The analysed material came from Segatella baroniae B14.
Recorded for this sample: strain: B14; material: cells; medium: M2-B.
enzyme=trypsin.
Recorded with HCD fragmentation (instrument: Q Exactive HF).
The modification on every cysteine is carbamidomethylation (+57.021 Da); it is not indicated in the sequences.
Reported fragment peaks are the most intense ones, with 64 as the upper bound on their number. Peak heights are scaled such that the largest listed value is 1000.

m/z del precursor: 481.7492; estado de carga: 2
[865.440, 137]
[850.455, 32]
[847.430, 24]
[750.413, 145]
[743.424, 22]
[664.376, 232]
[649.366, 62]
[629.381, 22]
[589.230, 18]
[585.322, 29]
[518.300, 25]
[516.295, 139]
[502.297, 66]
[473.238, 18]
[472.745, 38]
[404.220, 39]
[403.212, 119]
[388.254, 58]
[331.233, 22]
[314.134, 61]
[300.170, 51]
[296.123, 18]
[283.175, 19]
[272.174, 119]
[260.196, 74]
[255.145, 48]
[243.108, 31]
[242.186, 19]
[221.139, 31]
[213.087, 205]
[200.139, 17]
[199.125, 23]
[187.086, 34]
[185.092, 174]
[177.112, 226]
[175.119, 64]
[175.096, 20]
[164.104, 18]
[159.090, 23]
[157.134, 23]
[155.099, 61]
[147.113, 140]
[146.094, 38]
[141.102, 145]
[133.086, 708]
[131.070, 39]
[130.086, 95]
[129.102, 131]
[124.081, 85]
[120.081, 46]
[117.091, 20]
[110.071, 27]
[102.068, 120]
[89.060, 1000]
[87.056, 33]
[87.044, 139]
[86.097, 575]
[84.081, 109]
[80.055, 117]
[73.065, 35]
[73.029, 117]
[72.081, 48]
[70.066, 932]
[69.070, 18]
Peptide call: PDTFNGALK (0.99)
Mass error: -3.2 ppm; Protein match: Flavodoxin (PBR_2474, D8DZB4); Protein positions: 92-100; Taxon: Segatella baroniae; Neutral mass: 961.484 Da; Peptide ends: one end was not made by the enzyme
Fragment annotation:
[865.440, 137] y8+
[850.455, 32] ?
[847.430, 24] y8-H2O+
[750.413, 145] y7+
[743.424, 22] ?
[664.376, 232] ?
[649.366, 62] y6+
[629.381, 22] ?
[589.230, 18] ?
[585.322, 29] ?
[518.300, 25] ?
[516.295, 139] ?
[502.297, 66] y5+
[473.238, 18] precursor-NH3++
[472.745, 38] precursor-H2O++
[404.220, 39] ?
[403.212, 119] ?
[388.254, 58] y4+
[331.233, 22] y3+
[314.134, 61] b3+
[300.170, 51] ?
[296.123, 18] b3-H2O+
[283.175, 19] ?
[272.174, 119] ?
[260.196, 74] y2+
[255.145, 48] ?
[243.108, 31] int(NGA)
[242.186, 19] y2-H2O+
[221.139, 31] ?
[213.087, 205] b2+
[200.139, 17] ?
[199.125, 23] ?
[187.086, 34] ?
[185.092, 174] a2+
[177.112, 226] ?
[175.119, 64] ?
[175.096, 20] ?
[164.104, 18] ?
[159.090, 23] ?
[157.134, 23] ?
[155.099, 61] ?
[147.113, 140] y1+
[146.094, 38] ?
[141.102, 145] ?
[133.086, 708] ?
[131.070, 39] ?
[130.086, 95] y1-NH3+
[129.102, 131] y1-H2O+
[124.081, 85] ?
[120.081, 46] imm F
[117.091, 20] ?
[110.071, 27] ?
[102.068, 120] ?
[89.060, 1000] ?
[87.056, 33] imm N
[87.044, 139] ?
[86.097, 575] imm L/I
[84.081, 109] imm K-NH3
[80.055, 117] ?
[73.065, 35] ?
[73.029, 117] ?
[72.081, 48] ?
[70.066, 932] imm P
[69.070, 18] ?